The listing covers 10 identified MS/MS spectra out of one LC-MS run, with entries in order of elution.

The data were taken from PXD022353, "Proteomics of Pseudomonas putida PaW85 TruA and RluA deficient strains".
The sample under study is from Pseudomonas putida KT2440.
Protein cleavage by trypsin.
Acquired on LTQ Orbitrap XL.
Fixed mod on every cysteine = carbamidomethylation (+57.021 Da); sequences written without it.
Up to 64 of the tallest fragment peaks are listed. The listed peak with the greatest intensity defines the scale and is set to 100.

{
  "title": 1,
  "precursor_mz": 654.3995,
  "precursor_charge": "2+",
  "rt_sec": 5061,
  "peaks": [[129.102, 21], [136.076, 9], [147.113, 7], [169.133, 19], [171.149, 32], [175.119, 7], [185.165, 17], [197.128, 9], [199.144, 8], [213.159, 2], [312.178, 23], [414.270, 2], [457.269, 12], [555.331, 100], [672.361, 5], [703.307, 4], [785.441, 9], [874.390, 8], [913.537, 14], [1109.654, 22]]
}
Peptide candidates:
#1 VVPVKIEEAPVK [secure, 99%]
Calculated monoisotopic mass: 1306.7860 Da
Fragment matches:
129.102	y_1-H2O+
147.113	y_1+
169.133	internal VP-CO
171.149	a_2+
197.128	internal VP
199.144	b_2+
414.270	y_4+
457.269	y_8++
555.331	y_10++
672.361	y_6+
785.441	y_7+
913.537	y_8+
1109.654	y_10+

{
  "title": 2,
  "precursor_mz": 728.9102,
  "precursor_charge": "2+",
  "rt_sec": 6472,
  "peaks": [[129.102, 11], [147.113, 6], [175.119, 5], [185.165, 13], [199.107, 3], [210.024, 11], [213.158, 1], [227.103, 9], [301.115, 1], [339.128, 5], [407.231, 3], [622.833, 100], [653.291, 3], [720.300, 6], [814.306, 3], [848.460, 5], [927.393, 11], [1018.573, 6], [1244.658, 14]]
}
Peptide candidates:
#1 LVPEGIEGRVPYK [probable, 90%]
Calculated monoisotopic mass: 1455.8086 Da
Fragment matches:
129.102	y_1-H2O+
147.113	y_1+
185.165	a_2+
199.107	internal PE-CO
213.158	b_2+
227.103	internal PE
407.231	y_3+
622.833	y_11++
848.460	y_7+
1018.573	y_9+
1244.658	y_11+

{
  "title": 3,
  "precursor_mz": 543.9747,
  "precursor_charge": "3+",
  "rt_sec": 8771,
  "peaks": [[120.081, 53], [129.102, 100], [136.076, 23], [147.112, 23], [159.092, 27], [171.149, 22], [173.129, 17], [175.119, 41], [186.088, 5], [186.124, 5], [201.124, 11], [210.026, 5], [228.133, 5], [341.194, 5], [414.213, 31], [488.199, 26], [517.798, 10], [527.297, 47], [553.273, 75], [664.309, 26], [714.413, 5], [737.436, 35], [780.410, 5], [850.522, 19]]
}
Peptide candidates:
#1 YLHIPLIVQPDGHK [secure, 99%]
Calculated monoisotopic mass: 1628.9039 Da
Fragment matches:
129.102	y_1-H2O+
136.076	Y immonium
147.112	y_1+
228.133	internal VQ
341.194	y_3+
414.213	b_3+
527.297	b_4+
553.273	y_5+
664.309	y_6-NH3+
737.436	b_6+
780.410	y_7+
850.522	b_7+

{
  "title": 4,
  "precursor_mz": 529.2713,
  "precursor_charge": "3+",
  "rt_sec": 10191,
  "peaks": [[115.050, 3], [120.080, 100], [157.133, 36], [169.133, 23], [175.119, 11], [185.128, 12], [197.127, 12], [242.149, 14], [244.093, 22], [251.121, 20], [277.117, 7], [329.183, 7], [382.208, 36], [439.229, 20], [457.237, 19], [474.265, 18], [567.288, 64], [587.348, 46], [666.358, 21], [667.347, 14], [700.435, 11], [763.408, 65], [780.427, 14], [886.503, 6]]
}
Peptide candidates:
#1 ALFESAGFPVQTYR [probable, 90%]
Calculated monoisotopic mass: 1584.7936 Da
Fragment matches:
120.080	F immonium
157.133	a_2+
169.133	internal PV-CO
175.119	y_1+
185.128	b_2+
197.127	internal PV
277.117	internal FE
329.183	internal VQT
382.208	y_6++
439.229	y_3+
567.288	y_4+
666.358	y_5+
763.408	y_6+
Likely also present: GGEIQITDALLQQAK (3+), giving b_2+ 115.050, b_3+ 244.093, y_4+ 474.265, y_5+ 587.348, y_6+ 700.435, y_8+ 886.503

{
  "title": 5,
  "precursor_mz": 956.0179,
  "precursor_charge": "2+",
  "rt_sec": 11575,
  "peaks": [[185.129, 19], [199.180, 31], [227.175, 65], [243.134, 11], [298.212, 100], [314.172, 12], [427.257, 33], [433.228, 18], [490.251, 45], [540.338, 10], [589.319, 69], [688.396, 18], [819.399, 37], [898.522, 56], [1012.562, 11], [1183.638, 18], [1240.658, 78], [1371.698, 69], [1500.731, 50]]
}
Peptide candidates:
#1 ILALEMGGNNPLVVDEVK [secure, 99%]
Calculated monoisotopic mass: 1910.0183 Da
Fragment matches:
185.129	internal LA
199.180	a_2+
227.175	b_2+
243.134	internal LE
298.212	b_3+
314.172	internal ALE
427.257	internal LALE
490.251	y_4+
540.338	b_5+
589.319	y_5+
688.396	y_6+
898.522	y_8+
1012.562	y_9+
1183.638	y_11+
1240.658	y_12+
1371.698	y_13+
1500.731	y_14+

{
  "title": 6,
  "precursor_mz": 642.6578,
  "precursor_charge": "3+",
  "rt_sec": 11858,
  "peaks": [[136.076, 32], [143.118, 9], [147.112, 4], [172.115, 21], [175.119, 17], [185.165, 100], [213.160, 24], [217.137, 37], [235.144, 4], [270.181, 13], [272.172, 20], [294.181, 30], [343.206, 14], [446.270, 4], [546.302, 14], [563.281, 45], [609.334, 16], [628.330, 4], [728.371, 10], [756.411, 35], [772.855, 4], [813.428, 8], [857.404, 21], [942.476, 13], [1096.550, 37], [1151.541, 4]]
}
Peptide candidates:
#1 VIGIDNSMPWHLPGDFK [probable, 90%]
Calculated monoisotopic mass: 1924.9506 Da
Fragment matches:
147.112	y_1+
185.165	a_2+
213.160	b_2+
270.181	b_3+
294.181	y_2+
563.281	y_5+
813.428	y_7+
857.404	y_15++
1096.550	y_9+

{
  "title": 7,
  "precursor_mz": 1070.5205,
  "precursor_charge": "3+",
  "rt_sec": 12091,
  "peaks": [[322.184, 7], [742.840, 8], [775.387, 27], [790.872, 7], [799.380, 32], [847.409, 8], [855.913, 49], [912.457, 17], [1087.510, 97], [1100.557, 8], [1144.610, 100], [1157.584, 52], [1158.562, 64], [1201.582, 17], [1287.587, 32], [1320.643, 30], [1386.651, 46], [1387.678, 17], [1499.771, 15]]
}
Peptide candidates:
#1 QWGDRHTGVGFDQLLIVEAPNNPEVDFR [probable, 90%]
Calculated monoisotopic mass: 3208.5690 Da
Fragment matches:
322.184	y_2+
742.840	b_13++
790.872	b_14-NH3++
799.380	b_14++
847.409	b_15-NH3++
855.913	b_15++
912.457	b_16++
1087.510	y_9+
1158.562	y_10+
1287.587	y_11+
1386.651	y_12+
1499.771	y_13+

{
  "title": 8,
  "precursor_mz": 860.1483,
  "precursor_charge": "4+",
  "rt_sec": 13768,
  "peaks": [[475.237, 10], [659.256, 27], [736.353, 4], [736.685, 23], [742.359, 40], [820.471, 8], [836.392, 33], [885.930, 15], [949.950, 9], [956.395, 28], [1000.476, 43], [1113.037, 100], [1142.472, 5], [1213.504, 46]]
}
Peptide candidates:
#1 ADGFHMPAEWAPQTQVWMVWPERPDNWR [probable, 90%]
Calculated monoisotopic mass: 3436.5659 Da
Fragment matches:
475.237	y_3+
659.256	b_6+
742.359	y_17+++
836.392	y_12++
885.930	y_13++
949.950	y_14++
956.395	b_9+
1000.476	y_15++
1113.037	y_17++
1142.472	b_10+
1213.504	b_11+

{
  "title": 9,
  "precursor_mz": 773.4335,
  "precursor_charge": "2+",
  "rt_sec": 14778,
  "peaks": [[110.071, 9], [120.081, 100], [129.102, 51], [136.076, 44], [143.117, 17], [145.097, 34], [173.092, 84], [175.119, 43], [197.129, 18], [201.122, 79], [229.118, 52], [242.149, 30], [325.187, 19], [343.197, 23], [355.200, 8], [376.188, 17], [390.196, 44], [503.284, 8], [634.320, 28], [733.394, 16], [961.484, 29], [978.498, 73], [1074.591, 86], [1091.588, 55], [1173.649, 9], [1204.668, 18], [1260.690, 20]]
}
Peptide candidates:
#1 TALSVLDLVMIGEGK [secure, 99%]
Calculated monoisotopic mass: 1544.8484 Da
Fragment matches:
129.102	y_1-H2O+
145.097	a_2+
173.092	b_2+
355.200	b_4-H2O+
390.196	y_4+
503.284	y_5+
634.320	y_6+
733.394	y_7+
961.484	y_9+
1074.591	y_10+
1173.649	y_11+
1260.690	y_12+
Likely also present: LTQLINDLLNFSR (2+), giving y_1+ 175.119, b_3+ 343.197, y_8+ 978.498, y_9+ 1091.588, y_10+ 1204.668

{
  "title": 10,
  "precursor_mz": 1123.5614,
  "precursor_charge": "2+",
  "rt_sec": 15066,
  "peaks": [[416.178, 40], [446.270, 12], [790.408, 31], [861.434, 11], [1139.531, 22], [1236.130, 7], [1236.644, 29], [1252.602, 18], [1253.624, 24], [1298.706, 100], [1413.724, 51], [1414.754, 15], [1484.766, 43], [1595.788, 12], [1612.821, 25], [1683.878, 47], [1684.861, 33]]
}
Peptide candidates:
#1 TDQAFAQADPDWVELISLAR [probable, 90%]
Calculated monoisotopic mass: 2245.1015 Da
Fragment matches:
416.178	b_4+
446.270	y_4+
1298.706	y_11+
1413.724	y_12+
1484.766	y_13+
1595.788	y_14-NH3+
1612.821	y_14+
1683.878	y_15+